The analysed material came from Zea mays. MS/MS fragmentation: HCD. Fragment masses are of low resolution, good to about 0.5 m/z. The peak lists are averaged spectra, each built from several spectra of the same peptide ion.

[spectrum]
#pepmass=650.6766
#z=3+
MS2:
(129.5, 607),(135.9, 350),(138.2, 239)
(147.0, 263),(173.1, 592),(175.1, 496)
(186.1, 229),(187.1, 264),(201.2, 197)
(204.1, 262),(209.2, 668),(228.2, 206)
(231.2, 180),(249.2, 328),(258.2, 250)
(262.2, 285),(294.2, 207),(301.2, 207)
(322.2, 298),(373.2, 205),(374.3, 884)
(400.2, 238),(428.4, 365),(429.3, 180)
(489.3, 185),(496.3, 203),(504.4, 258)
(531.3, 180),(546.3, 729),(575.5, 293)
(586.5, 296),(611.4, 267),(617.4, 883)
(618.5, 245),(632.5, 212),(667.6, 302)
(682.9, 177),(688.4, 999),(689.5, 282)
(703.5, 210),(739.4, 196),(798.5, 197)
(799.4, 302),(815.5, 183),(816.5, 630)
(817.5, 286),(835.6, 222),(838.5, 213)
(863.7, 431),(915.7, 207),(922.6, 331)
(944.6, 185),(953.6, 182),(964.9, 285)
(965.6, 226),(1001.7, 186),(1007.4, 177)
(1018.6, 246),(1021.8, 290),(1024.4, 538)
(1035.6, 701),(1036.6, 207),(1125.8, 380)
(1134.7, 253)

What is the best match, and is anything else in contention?
SLGVLNHSGGLVQAAGDGAAR - very high, 99%

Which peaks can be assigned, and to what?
[(175.1, "y1"), (374.3, "y4"), (489.3, "y5"), (546.3, "y6"), (617.4, "y7"), (688.4, "y8"), (816.5, "y9"), (915.7, "y10"), (201.2, "b2"), (258.2, "b3"), (922.6, "b10"), (1035.6, "b11"), (1134.7, "b12"), (667.6, "b14^2"), (228.2, "y2-H2O"), (798.5, "y9-H2O"), (1018.6, "b11-NH3"), (173.1, "a2"), (618.5, "y7 iso1"), (689.5, "y8 iso1"), (1036.6, "b11 iso1")]